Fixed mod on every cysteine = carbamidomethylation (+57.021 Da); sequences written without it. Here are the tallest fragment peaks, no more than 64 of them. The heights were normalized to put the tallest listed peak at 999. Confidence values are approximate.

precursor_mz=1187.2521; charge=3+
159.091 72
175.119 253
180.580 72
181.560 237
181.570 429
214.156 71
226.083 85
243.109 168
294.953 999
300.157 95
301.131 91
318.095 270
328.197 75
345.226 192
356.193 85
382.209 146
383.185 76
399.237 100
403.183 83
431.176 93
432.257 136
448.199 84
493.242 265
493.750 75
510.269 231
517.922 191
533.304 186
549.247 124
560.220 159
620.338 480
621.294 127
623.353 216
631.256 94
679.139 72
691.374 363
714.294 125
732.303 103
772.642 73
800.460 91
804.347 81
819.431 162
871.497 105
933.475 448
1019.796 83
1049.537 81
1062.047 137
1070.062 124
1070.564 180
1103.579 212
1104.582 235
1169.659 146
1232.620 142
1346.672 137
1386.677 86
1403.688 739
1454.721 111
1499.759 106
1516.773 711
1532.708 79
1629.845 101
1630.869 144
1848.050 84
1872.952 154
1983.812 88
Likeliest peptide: SDDLEATWNFIEPGINQILGNEK(ac)NQASTSK(ac)R
Certainty: strong, 90%
Modified residues: acetylation on K23 and acetylation on K30
Theoretical neutral mass: 3558.7227 Da
Mass error: +3.3 ppm
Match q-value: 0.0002
From protein: Cell division control protein 53 (CDC53, Q12018)
Taxon: Saccharomyces cerevisiae
Order taken from the database: S1-D3, W8-E12, P13-Q17
Fragment assignments:
mz,ion
159.091,W immonium
175.119,y1
243.109,internal-NQ
300.157,internal-EK(ac)
301.131,internal-WN
318.095,b3
328.197,y2-NH3
345.226,y2
356.193,internal-INQ
382.209,internal-PGIN
403.183,a4
431.176,b4
432.257,y3
448.199,internal-WNF
510.269,internal-PGINQ
533.304,y4
549.247,internal-TWNF
560.220,b5
620.338,y5
623.353,internal-PGINQI
631.256,b6
691.374,y6
714.294,b7-H2O
732.303,b7
819.431,y7
933.475,y8
1070.062,y19^2
1070.564,y19^2+i
1103.579,y9
1104.582,y9+i
1232.620,y10
1346.672,y11
1403.688,y12
1499.759,y13-NH3
1516.773,y13
1629.845,y14

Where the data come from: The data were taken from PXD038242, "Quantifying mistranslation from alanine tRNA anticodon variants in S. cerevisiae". The sample derives from Saccharomyces cerevisiae. Recorded for this sample: material: cells; medium: medium lacking leucine and uracil. The digestion used trypsin. MS instrument: Orbitrap Eclipse | fragmentation: HCD.